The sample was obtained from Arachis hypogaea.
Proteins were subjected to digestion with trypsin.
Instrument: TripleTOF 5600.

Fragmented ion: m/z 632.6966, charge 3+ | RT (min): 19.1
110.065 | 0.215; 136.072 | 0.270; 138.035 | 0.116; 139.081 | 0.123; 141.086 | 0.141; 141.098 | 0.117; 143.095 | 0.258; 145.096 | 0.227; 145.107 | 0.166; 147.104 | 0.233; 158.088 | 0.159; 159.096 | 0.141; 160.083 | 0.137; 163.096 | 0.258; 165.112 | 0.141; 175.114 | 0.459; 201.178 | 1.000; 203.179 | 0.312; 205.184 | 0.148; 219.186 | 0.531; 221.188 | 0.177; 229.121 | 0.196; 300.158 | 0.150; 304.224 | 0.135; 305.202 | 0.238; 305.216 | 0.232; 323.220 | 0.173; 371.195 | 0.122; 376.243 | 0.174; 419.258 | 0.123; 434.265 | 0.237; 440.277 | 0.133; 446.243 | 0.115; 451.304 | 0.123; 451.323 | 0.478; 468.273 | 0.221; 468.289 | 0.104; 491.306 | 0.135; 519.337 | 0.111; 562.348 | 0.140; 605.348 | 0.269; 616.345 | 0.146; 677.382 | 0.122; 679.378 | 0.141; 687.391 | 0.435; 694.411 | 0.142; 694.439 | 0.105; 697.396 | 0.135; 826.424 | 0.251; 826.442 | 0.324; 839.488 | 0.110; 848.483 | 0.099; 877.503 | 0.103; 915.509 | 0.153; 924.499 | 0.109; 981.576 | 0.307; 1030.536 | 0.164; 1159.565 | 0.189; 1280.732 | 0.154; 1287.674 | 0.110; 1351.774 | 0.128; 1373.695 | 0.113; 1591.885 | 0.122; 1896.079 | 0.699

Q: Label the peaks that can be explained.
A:
300.16  y6-NH3²⁺
305.22  tag ion
446.24  y4
491.31  b3²⁺
605.35  b5²⁺
616.35  y6
687.39  y7
915.51  y9
981.58  b3
1030.54  y10
1159.57  y11
1280.73  b6
1351.77  b7
1896.08  prec

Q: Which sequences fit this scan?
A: [iTRAQ8plex]-K[iTRAQ8plex]EDIDAAVEAAR
Reliability: confident, 99%

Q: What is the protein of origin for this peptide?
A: Aldehyde dehydrogenase 1 (Ahy_B05g074906, A0A444Z013), residues 55 to 66.

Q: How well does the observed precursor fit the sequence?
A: A theoretical m/z of 632.6931 puts the error at +5.6 ppm.